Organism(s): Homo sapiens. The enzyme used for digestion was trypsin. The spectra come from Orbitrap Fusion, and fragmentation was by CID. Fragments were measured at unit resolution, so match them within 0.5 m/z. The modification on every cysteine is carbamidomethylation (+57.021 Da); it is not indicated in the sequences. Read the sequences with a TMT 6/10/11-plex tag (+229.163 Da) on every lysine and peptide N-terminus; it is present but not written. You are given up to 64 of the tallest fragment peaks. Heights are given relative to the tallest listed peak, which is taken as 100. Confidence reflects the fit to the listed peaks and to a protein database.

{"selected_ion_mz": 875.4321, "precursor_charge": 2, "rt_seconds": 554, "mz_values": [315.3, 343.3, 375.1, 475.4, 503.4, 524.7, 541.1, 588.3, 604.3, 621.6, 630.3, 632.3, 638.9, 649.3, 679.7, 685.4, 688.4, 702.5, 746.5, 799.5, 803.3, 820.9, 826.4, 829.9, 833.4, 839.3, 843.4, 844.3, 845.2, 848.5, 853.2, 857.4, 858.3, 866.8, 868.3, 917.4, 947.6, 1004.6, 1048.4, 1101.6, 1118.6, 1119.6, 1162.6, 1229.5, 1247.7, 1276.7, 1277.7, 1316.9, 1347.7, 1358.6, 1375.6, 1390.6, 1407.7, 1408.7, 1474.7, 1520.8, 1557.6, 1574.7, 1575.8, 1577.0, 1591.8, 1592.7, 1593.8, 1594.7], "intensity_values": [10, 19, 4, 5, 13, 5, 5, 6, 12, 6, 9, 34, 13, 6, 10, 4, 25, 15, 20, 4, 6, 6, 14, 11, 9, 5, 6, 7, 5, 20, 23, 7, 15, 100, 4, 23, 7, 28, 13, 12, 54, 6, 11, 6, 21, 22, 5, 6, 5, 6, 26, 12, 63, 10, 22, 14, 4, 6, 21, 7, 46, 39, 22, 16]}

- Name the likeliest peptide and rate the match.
  LCENGNMNNVVTR, probability 99%

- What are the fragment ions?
  315.3 (a1), 343.3 (b1), 375.1 (y3), 475.4 (a2), 503.4 (b2), 588.3 (y5), 604.3 (a3), 632.3 (b3), 685.4 (y6-NH3), 702.5 (y6), 746.5 (b4), 803.3 (b5), 833.4 (y7), 866.8 (prec-H2O²⁺), 917.4 (b6), 947.6 (y8), 1004.6 (y9), 1048.4 (b7), 1101.6 (y10-NH3), 1118.6 (y10), 1119.6 (y10+i), 1162.6 (b8), 1229.5 (y11-H2O), 1247.7 (y11), 1276.7 (b9), 1277.7 (b9+i), 1347.7 (a10), 1358.6 (b10-NH3), 1375.6 (b10), 1390.6 (y12-NH3), 1407.7 (y12), 1408.7 (y12+i), 1474.7 (b11), 1575.8 (b12)

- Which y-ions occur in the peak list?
  y3, y5, y6, y7, y8, y9, y10, y11 and y12.

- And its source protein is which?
  Ubiquitin carboxyl-terminal hydrolase 15 (USP15, Q9Y4E8), residues 138 to 150.

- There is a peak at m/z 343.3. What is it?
  It is b1 at m/z 343.3: the first residue (L), charge 1+.